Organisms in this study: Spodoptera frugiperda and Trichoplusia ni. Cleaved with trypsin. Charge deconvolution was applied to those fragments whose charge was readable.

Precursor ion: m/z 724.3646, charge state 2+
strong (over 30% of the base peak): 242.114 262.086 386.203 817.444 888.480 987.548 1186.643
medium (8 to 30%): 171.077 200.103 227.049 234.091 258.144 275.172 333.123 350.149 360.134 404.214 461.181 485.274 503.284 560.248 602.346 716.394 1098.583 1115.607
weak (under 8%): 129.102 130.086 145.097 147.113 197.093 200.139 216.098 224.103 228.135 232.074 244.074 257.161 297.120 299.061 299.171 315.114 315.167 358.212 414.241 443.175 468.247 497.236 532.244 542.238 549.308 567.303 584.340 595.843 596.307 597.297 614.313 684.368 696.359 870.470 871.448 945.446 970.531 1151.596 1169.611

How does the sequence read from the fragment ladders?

The uncharged mass of the precursor at m/z 724.3646 (2+) is 1446.715 Da.

y ladder (C-terminus first), start = water + proton (19.018):
y1 147.113: +128.095 = K
y2 275.172: +128.059 = Q
y3 404.214: +129.042 = E
y4 503.284: +99.070 = V
y5 602.346: +99.062 = V
y6 716.394: +114.048 = N
y7 817.444: +101.050 = T
y8 888.480: +71.036 = A
y9 987.548: +99.068 = V
y10 1115.607: +128.059 = Q
y11 1186.643: +71.036 = A
Delta mass, final y ion to intact peptide (MH+): 261.08 = possibly C(+57.02) + T, or M(+15.99) + N (order not shown)

Starting from a proton (1.007), the b series reads from the N-terminus:
b2 262.086: +261.079 = possibly C(+57.02) + T, or M(+15.99) + N (order not shown)
b3 333.123: +71.037 = A
b4 461.181: +128.058 = Q
b5 560.248: +99.067 = V
b? 945.446: +385.198 = a stretch of undetermined residues

Combined: [261.079 Da]AQVATNVVEQK. These steps give only the mass of each gap.

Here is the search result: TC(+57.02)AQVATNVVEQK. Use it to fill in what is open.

Gap 261.079 -> TC(+57.02) (261.078)
Calculated mass 1446.714 Da; observed 1446.715 Da.

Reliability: very strong
Interpreted peaks: {"y1-H2O": 129.102, "y1-NH3": 130.086, "y1": 147.113, "AQ internal": 200.103, "QV-CO internal": 200.139, "TN internal": 216.098, "QV internal": 228.135, "C(+57.02)A internal": 232.074, "a2": 234.091, "b2-H2O": 244.074, "y2-H2O": 257.161, "y2-NH3": 258.144, "b2": 262.086, "y2": 275.172, "AQV internal": 299.171, "b3-H2O": 315.114, "TNV internal": 315.167, "b3": 333.123, "C(+57.02)AQ internal": 360.134, "y3-H2O": 386.203, "y3": 404.214, "b4-H2O": 443.175, "b4": 461.181, "y4-H2O": 485.274, "y4": 503.284, "b5-H2O": 542.238, "b5": 560.248, "y5-H2O": 584.340, "y5": 602.346, "y6": 716.394, "y7": 817.444, "y8-H2O": 870.470, "y8-NH3": 871.448, "y8": 888.480, "b9": 945.446, "y9": 987.548, "y10-NH3": 1098.583, "y10": 1115.607, "y11-NH3": 1169.611, "y11": 1186.643}